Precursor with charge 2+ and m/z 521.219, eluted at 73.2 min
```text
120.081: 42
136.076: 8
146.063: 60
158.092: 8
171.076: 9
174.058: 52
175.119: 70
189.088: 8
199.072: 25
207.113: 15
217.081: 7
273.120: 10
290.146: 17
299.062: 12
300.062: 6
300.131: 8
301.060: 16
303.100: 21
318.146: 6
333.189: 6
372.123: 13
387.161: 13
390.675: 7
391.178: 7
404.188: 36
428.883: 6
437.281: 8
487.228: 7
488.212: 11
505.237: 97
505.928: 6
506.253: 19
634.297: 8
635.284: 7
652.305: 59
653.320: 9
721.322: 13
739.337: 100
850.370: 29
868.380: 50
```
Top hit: [Acetyl]-MESFTNDR [almost certain, 99%]
Modifications: acetylation on the N-terminus; Chemical formula: C42H64N12O17S; Theoretical neutral mass: 1040.4233 Da; Bonds covered: 7 of 7; Protein match: Leucyl-cystinyl aminopeptidase (Lnpep, Q8C129); Position in protein: 1-8; Organism: Mus musculus; Precursor neutral mass: 1040.423 Da
Labelled peaks:
F immonium: 120.08
a1: 146.06
y1-NH3: 158.09
b1: 174.06
y1: 175.12
ES-CO internal: 189.09
ES-H2O internal: 199.07
ES internal: 217.08
y2-NH3: 273.12
y2: 290.15
b2: 303.10
y5-NH3++: 318.15
b3-H2O: 372.12
y3-NH3: 387.16
y3: 404.19
y4-H2O: 487.23
y4-NH3: 488.21
y4: 505.24
y5-H2O: 634.30
y5-NH3: 635.28
y5: 652.31
y6-H2O: 721.32
y6: 739.34
y7-H2O: 850.37
y7: 868.38

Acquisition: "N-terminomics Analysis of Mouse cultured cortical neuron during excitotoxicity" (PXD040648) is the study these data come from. The sample is from Mus musculus. Experimental condition: strain: C57BL/6; material: primary cortical neurons (embryonic, 7 days in vitro); medium: neurobasal medium with B27; extract: N-terminal peptide enrichment (TAILS); fraction: fraction 1. Proteolysis: trypsin. Acquisition: HCD on LTQ Orbitrap.